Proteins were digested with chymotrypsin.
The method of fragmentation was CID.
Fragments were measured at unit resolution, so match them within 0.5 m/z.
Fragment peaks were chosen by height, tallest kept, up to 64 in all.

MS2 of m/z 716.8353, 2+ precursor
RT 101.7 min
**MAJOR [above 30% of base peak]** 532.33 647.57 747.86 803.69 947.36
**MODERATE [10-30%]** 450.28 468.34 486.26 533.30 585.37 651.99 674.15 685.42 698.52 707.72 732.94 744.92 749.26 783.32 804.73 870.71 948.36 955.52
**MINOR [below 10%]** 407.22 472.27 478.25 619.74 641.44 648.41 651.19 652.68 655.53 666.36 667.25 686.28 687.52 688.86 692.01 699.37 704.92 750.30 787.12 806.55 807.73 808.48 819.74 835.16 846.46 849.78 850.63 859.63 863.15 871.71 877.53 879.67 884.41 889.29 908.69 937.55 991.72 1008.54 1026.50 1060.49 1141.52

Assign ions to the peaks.
407.22 [y3 +DC(cam)L], 478.25 [y4 +A], 947.36 [y9], 1060.49 [y10 +L], 486.26 [b5], 884.41 [b9], 955.52 [b10 +A], 1026.50 [b11 +A], 1141.52 [b12 +D], 468.34 [b5-H2O], 937.55 [b10-H2O], 1008.54 [b11-H2O], 707.72 [prec-H2O²⁺], 948.36 [y9 isotope]

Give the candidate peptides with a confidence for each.
1) ASLTLPDDAAADC(cam)L - 99%

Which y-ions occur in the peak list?
y3, y4, y9 and y10.

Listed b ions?
b5, b9, b10, b11 and b12.